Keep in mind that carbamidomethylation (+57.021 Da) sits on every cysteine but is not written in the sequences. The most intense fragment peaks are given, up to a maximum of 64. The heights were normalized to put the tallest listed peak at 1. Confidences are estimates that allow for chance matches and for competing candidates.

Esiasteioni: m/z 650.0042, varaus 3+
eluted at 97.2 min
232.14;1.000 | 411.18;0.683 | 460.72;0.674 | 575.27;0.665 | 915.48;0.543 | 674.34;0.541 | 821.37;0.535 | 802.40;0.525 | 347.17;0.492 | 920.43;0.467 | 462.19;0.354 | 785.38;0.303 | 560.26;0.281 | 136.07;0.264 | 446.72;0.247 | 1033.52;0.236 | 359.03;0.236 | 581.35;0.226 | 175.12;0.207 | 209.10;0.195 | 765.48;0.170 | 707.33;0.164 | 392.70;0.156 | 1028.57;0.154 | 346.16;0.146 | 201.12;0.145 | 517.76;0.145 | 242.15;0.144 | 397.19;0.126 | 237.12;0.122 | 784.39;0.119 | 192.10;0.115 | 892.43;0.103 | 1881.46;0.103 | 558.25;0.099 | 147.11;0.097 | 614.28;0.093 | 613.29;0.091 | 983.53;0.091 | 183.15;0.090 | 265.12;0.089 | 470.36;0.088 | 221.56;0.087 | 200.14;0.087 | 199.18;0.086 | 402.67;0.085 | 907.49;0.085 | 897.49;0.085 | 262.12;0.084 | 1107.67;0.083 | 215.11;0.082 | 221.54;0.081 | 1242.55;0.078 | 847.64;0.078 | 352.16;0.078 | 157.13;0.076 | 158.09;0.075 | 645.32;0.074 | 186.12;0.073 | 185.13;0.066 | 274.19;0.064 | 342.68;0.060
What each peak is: y1-NH3 at 158.09; y1 at 175.12; b2 at 209.10; y2-NH3 at 215.11; y2 at 232.14; internal LQ at 242.15; internal FN at 262.12; b3 at 346.16; y3 at 347.17; internal HDV at 352.16; y7-H2O^2 at 392.70; b7-NH3^2 at 402.67; b7^2 at 411.18; b8^2 at 460.72; y4 at 462.19; y5-NH3 at 558.25; b5 at 560.26; y5 at 575.27; y6 at 674.34; b6 at 707.33; y7-H2O at 784.39; y7-NH3 at 785.38; y7 at 802.40; b7 at 821.37; a8 at 892.43; y8 at 915.48; b8 at 920.43; y9 at 1028.57; b9 at 1033.52
Sequence: AHHDVFNVLLQVLDDGR (secure)
Elemental formula: C86H134N26O26
Explained intensity: 71%
Backbone bonds with an ion: 14 of 16
Source protein: Chaperone protein ClpB (clpB, A0A0K2GCG7)
Protein positions: 685-701
Taxon: Nitrospira moscoviensis
Precursor neutral mass: 1946.991 Da
Order not shown by the fragments: A1-H2, D4-V5

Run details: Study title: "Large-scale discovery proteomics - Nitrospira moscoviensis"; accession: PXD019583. Sample source (organism): Nitrospira moscoviensis. Sample conditions: run type: fraction series; strain: M-1; genome: NZ_CP011801.1; material: cells; medium: NOB mineral salts medium with nitrite; setting: membrane bioreactor, steady state; extract: soluble protein fraction, high pH reversed-phase fractionated; fraction: high pH fraction 7. The proteins had been digested by trypsin. Data were collected on Q Exactive.